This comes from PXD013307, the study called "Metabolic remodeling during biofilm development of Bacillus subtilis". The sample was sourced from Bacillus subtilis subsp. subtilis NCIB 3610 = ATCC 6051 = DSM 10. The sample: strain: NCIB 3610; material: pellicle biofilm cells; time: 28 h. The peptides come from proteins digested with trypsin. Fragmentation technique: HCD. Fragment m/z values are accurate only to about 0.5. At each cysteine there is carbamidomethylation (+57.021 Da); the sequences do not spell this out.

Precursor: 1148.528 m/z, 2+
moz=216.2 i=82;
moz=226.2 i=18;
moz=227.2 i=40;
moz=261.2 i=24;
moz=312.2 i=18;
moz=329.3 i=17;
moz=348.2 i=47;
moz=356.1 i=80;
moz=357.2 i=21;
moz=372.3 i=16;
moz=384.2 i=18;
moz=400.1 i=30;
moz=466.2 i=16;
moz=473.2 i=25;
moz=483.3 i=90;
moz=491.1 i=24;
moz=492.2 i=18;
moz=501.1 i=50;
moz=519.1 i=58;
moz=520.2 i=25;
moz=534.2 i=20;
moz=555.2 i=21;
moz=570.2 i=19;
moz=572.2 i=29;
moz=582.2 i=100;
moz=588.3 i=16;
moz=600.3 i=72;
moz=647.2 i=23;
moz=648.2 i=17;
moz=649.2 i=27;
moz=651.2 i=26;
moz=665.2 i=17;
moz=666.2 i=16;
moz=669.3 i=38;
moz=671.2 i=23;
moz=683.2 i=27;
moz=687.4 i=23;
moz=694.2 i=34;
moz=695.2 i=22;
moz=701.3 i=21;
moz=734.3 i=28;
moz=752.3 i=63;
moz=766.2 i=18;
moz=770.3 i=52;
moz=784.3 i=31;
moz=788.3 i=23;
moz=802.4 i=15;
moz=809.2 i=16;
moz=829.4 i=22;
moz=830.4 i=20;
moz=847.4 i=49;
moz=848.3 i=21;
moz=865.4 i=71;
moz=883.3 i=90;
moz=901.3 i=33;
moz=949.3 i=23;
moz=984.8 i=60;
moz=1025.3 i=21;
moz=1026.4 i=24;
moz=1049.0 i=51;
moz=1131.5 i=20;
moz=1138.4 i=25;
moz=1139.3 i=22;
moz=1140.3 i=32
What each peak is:
261.2	y2
348.2	y3
534.2	y4
694.2	y5
809.2	y6
1025.3	y8
1138.4	y9
984.8	y16 2+
329.3	b3
555.2	b5
847.4	b7
312.2	b3-NH3
829.4	b7-H2O
848.3	b7 M+1
1139.3	y9 M+1
Top hit: ISKPEEYPVDLSEDCWSNK [99%]
Modified residues: only the fixed ones; Theoretical neutral mass: 2295.0365 Da; Bonds covered: 10 of 18; Protein: Nicotinate phosphoribosyltransferase (pncB, O32090); Protein positions: 454-472; Taxon: Bacillus subtilis; Precursor neutral mass: 2295.041 Da; Residues the ladder does not order: I1-K3, P4-E5, E6-Y7, P8-D10, S12-E13, N18-K19